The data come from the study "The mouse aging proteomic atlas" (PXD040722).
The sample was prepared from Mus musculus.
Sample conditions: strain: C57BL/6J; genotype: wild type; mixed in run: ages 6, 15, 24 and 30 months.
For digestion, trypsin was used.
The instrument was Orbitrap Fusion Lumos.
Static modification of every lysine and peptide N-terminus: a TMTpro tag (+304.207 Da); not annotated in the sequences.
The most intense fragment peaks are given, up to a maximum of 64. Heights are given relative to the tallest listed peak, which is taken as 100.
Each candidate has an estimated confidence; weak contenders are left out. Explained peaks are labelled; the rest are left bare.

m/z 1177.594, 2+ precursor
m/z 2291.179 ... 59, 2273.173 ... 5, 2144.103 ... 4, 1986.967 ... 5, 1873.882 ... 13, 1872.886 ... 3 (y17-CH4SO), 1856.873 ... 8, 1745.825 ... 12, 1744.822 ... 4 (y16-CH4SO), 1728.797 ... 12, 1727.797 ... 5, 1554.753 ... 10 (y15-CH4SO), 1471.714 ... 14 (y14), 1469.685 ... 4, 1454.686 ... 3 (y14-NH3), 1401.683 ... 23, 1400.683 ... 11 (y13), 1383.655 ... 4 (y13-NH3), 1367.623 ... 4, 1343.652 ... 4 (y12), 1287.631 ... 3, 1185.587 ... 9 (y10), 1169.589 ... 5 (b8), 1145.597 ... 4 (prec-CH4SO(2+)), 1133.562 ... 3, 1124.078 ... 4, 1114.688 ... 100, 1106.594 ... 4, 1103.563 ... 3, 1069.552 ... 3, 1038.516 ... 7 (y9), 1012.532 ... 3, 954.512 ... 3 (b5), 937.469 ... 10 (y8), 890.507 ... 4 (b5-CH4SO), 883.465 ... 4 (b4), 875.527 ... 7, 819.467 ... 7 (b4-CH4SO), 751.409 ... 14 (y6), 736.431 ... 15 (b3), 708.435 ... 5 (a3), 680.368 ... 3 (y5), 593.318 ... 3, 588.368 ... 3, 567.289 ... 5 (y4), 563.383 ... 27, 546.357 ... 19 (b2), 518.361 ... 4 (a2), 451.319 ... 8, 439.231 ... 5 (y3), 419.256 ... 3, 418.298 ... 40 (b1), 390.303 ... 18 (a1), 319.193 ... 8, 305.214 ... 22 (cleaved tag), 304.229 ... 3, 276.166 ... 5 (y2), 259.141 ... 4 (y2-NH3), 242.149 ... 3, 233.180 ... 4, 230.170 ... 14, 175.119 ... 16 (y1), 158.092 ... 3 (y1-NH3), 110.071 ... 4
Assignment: LQW(kyn)M(ox)AGGTFTGEALQYTR
Reliability: 0.90
Modified residues: oxidation to kynurenine on W3 and oxidation on M4 | Elemental formula: C98[13C]7H161N25[15N]2O32S | Theoretical neutral mass: 2353.1697 Da | Explained intensity: 44% | Bond coverage: 15 of 17 | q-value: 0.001 | Protein's organism: Mus musculus